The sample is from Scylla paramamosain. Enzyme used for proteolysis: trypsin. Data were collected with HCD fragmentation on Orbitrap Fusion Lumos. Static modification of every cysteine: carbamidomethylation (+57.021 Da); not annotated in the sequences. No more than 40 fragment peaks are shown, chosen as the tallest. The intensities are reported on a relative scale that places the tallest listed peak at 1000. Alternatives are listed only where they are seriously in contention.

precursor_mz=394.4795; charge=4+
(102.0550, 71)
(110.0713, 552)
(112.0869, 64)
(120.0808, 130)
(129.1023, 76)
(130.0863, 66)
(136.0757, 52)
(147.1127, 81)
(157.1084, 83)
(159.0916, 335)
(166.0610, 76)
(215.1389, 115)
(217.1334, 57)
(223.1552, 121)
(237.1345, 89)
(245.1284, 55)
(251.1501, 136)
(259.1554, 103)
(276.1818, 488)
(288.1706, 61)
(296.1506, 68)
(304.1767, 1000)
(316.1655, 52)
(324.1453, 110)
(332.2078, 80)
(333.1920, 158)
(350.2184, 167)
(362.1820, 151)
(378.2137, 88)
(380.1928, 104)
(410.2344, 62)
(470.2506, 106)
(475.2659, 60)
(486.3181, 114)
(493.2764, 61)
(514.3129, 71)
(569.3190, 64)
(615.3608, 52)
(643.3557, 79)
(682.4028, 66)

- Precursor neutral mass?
  Subtract 1.00728 from the m/z and multiply the result by 4: 1573.889 Da.

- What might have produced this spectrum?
  1. RFPLEIHIVHWK: confident, 99%

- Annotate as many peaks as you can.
  147.1127,y1
333.1920,y2
470.2506,y3
569.3190,y4
682.4028,y5
410.2344,y6 2+
304.1767,b2
514.3129,b4
643.3557,b5
129.1023,y1-H2O
130.0863,y1-NH3
316.1655,y2-NH3
276.1818,a2
486.3181,a4
615.3608,a5
217.1334,FP-CO internal
223.1552,IH-CO internal
237.1345,VH internal
245.1284,FP internal
251.1501,IH internal
296.1506,HW-CO internal
324.1453,HW internal
350.2184,HIV internal
362.1820,EIH-H2O internal
380.1928,EIH internal
493.2764,LEIH internal
102.0550,Imm-E
110.0713,Imm-H
112.0869,Imm-R-NH3
120.0808,Imm-F
159.0916,Imm-W

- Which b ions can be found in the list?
  b2, b4 and b5.

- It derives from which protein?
  Carbonic anhydrase (O3P69_006338, A0AAW0U2T6), residues 307 to 318.